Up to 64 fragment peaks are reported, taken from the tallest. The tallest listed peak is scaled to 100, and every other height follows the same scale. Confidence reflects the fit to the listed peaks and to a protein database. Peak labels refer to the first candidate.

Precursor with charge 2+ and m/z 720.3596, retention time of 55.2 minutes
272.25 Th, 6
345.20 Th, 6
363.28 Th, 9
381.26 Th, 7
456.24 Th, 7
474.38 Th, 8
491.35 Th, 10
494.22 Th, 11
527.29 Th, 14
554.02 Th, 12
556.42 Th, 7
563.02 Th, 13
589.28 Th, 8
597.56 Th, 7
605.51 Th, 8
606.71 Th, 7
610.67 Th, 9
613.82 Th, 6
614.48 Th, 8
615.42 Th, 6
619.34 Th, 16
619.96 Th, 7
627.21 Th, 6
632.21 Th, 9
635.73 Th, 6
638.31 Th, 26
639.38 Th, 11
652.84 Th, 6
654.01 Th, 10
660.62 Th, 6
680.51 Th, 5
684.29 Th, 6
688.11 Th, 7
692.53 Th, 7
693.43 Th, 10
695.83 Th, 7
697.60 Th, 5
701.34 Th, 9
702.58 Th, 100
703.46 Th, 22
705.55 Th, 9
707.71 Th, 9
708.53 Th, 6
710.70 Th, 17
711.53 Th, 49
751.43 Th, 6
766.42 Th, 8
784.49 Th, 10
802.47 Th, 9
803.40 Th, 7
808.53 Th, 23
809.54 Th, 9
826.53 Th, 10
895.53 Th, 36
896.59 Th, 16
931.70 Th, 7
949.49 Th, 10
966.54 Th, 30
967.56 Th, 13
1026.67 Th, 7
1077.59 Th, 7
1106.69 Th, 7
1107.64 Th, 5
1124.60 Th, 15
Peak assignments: y3 (363.28) | y4 (491.35) | y5 (638.31) | y6 (751.43) | y7 (808.53) | y8 (895.53) | y9 (966.54) | y11 (1124.60) | y11^2 (563.02) | y12^2 (619.34) | b5 (474.38) | b7 (632.21) | b9 (802.47) | b10 (949.49) | b11 (1077.59) | y11-18 (1106.69) | y11-18^2 (554.02) | y13-18^2 (654.01) | b5-18 (456.24) | b6-18 (527.29) | b9-18 (784.49) | prec-18^2 (711.53) | y5 isotope (639.38) | y7 isotope (809.54) | y8 isotope (896.59) | y9 isotope (967.56)
Interpretation: DSIGTASGLFQTSR
How sure: confident
PTMs: none
Molecular formula: C60H98N18O23
Error: -0.4 ppm
Order not shown by the fragments: D1-S2, G4-T5, T12-R14

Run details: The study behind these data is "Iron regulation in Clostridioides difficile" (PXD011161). The specimen is from Clostridioides difficile 050-P50-2011. Conditions of this sample: material: cells (cytoplasmic proteome); genotype: wild type; treatment: high iron; dose: 15 µM iron; time: exponential growth phase; medium: Clostridium difficile minimal medium (CDMM). The sample was digested using trypsin. MS/MS on LTQ Orbitrap Elite, fragmentation by CID. Low-resolution MS/MS; allow 0.5 m/z on fragment masses.